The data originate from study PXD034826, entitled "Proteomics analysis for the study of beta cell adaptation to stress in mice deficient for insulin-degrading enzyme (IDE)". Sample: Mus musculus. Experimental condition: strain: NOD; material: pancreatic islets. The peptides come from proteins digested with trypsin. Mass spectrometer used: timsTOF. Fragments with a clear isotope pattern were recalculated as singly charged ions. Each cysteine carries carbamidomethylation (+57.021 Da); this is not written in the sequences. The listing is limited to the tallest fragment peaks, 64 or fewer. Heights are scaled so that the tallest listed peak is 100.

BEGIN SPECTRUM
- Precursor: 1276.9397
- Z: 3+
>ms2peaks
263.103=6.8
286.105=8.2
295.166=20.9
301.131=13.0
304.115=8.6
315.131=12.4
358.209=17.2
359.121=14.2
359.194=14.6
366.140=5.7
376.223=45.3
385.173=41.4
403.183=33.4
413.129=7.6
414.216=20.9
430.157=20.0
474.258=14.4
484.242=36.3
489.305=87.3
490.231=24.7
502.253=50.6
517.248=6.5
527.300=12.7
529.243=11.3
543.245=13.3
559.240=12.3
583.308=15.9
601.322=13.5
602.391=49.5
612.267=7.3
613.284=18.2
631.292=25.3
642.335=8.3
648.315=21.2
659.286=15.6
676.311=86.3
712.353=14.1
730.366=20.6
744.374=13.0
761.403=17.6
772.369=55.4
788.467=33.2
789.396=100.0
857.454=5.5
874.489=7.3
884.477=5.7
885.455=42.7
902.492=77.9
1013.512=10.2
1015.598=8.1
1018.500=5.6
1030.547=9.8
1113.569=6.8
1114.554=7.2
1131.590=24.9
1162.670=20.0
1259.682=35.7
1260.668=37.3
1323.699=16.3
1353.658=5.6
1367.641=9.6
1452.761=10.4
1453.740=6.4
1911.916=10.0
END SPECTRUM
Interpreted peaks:
295.166	y2
385.173	b4-H2O
403.183	b4
474.258	a5
484.242	b5-H2O
502.253	b5
583.308	b6-H2O
601.322	b6
712.353	b7-H2O
730.366	b7
Best hit: VSDTVVEPYNATLSVHQLVENTDETYSIDNEALY 0.60